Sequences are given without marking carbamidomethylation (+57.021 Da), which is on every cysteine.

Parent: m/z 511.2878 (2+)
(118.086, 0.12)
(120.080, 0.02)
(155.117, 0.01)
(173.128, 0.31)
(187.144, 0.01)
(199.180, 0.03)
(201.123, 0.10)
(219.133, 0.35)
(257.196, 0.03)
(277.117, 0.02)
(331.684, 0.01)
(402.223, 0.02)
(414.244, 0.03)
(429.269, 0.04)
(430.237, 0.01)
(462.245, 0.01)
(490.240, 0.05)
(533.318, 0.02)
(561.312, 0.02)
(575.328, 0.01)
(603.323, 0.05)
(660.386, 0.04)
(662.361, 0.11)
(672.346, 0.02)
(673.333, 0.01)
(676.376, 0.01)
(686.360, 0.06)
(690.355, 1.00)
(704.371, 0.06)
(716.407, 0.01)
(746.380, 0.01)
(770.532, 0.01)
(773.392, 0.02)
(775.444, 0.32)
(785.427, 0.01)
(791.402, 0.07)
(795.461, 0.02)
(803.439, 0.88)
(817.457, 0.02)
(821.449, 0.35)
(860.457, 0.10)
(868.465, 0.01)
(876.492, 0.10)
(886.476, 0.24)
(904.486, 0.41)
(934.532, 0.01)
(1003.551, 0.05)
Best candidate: SLGRFEITV, 99%
Modified residues: none
Bonds covered: 7 of 8
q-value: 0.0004
Order not fixed by the main ion series: G3-R4
Identified fragments:
(118.086, 0.12) = y1
(120.080, 0.02) = Imm-F
(155.117, 0.01) = n/a
(173.128, 0.31) = a2
(187.144, 0.01) = n/a
(199.180, 0.03) = n/a
(201.123, 0.10) = b2
(219.133, 0.35) = y2
(257.196, 0.03) = n/a
(277.117, 0.02) = internal FE
(331.684, 0.01) = n/a
(402.223, 0.02) = b7^2+
(414.244, 0.03) = b4
(429.269, 0.04) = n/a
(430.237, 0.01) = n/a
(462.245, 0.01) = n/a
(490.240, 0.05) = internal GRFE
(533.318, 0.02) = a5
(561.312, 0.02) = b5
(575.328, 0.01) = n/a
(603.323, 0.05) = n/a
(660.386, 0.04) = n/a
(662.361, 0.11) = a6
(672.346, 0.02) = b6-H2O
(673.333, 0.01) = b6-NH3
(676.376, 0.01) = n/a
(686.360, 0.06) = n/a
(690.355, 1.00) = b6
(704.371, 0.06) = n/a
(716.407, 0.01) = n/a
(746.380, 0.01) = n/a
(770.532, 0.01) = n/a
(773.392, 0.02) = n/a
(775.444, 0.32) = a7
(785.427, 0.01) = b7-H2O
(791.402, 0.07) = n/a
(795.461, 0.02) = n/a
(803.439, 0.88) = b7
(817.457, 0.02) = n/a
(821.449, 0.35) = y7
(860.457, 0.10) = n/a
(868.465, 0.01) = n/a
(876.492, 0.10) = a8
(886.476, 0.24) = b8-H2O
(904.486, 0.41) = b8
(934.532, 0.01) = y8
(1003.551, 0.05) = n/a

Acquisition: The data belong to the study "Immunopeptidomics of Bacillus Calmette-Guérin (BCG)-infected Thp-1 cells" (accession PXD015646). Sample details: organism: Homo sapiens infected with Mycobacterium bovis BCG; strain: THP-1; material: macrophage-like cells (PMA-differentiated); treatment: infection with BCG-GFP; extract: HLA class I-bound peptides (W6/32 immunoprecipitation); fraction: pooled odd HPLC fractions. The peptides were not produced by a protease digestion step. For these measurements the instrument was Orbitrap Fusion Lumos.